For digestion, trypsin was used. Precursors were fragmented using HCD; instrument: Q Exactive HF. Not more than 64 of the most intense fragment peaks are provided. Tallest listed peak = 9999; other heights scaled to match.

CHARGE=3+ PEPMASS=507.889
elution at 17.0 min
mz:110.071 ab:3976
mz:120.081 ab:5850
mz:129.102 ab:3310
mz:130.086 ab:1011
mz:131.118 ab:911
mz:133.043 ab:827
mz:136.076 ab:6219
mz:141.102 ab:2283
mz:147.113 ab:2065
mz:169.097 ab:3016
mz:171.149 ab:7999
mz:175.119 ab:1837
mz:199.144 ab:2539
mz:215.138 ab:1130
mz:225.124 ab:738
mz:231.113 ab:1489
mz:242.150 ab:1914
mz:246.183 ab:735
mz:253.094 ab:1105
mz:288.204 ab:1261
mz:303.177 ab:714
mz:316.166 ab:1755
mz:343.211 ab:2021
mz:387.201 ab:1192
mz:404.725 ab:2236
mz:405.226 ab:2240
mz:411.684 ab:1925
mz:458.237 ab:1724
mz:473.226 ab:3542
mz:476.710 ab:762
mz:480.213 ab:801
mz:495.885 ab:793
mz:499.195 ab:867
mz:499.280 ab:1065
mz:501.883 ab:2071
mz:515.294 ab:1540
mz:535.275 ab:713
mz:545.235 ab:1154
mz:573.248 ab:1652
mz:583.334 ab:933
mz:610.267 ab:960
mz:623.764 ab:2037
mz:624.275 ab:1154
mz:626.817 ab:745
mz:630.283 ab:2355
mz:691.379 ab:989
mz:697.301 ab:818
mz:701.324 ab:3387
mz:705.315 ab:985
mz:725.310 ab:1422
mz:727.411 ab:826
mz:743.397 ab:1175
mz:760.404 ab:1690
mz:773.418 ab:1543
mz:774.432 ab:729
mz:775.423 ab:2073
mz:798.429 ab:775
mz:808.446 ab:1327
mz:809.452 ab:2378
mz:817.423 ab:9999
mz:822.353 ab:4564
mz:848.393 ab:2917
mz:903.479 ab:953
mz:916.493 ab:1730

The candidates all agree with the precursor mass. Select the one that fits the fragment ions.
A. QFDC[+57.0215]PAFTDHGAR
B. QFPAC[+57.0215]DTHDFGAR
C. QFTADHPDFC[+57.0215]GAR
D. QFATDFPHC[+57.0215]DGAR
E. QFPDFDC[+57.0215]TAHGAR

Best fit: C
Matched fragment ions of the b and y series: 4 for A, 4 for B, 10 for C, 5 for D and 4 for E.

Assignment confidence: 0.99
Ions assigned: immonium H = 110.071; immonium F = 120.081; immonium C(cam) = 133.043; y1 = 175.119; y3 = 303.177; y7++ = 411.684; y8++ = 480.213; parent-H2O+++ = 501.883; b5-H2O = 545.235; y10++ = 573.248; y5 = 610.267; y11++ = 623.764; y12++ = 697.301; y6 = 725.310; y7 = 822.353